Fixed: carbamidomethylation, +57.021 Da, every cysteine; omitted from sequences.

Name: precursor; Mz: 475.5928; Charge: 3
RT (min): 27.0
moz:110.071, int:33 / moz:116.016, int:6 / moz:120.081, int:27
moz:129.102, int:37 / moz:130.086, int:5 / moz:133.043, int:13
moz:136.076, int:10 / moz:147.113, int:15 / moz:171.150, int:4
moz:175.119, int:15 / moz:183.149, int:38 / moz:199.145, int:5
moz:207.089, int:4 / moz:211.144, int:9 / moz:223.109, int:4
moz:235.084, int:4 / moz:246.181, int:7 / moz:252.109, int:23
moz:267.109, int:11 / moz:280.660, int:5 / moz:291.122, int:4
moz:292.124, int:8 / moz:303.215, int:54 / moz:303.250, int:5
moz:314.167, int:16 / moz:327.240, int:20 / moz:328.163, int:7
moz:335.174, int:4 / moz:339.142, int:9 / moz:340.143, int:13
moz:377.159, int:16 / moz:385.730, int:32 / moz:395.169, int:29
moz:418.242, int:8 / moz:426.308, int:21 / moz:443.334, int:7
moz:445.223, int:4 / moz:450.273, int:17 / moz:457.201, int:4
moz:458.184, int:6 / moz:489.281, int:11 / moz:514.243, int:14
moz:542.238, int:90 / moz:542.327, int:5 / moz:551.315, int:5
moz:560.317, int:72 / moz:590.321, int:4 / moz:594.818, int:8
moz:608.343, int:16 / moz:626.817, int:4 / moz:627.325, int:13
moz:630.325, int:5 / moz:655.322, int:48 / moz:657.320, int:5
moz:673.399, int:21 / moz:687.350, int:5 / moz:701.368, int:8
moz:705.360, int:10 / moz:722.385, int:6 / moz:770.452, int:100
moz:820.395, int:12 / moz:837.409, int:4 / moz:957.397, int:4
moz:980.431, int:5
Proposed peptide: HEQFIPIAADKR (confidence 99%)
Chemical formula: C64H101N19O18
Intensity explained: 63%
Cleavages seen: 10 of 11
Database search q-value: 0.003
Source protein: Protein PRRC2C (PRRC2C, Q9Y520)
Species: Homo sapiens
Neutral mass: 1423.757 Da
Residues whose order the peaks leave open: H1-E2
Peaks accounted for: 110.07: imm H, 120.08: imm F, 175.12: y1, 183.15: int(IP-CO), 211.14: int(IP), 267.11: b2, 280.66: y5²⁺, 303.22: y2, 328.16: b5²⁺, 377.16: b3-H2O, 385.73: y7²⁺, 395.17: b3, 418.24: y3, 489.28: y4, 514.24: a4, 542.24: b4, 560.32: y5, 627.33: a5, 655.32: b5, 673.40: y6, 770.45: y7

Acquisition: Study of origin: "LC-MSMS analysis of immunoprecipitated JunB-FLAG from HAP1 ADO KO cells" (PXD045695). The sample under study is from Homo sapiens. The sample: strain: HAP1; material: cells; genotype: ADO knockout, transfected with JUNB-FLAG plasmid; health: chronic myelogenous leukemia derived cell line; treatment: non-targeting control siRNA; dose: 25 nM siRNA; medium: IMDM; extract: JUNB-FLAG immunoprecipitation (Flag-Trap), Arg-C digest. Instrument: Orbitrap Eclipse, HCD.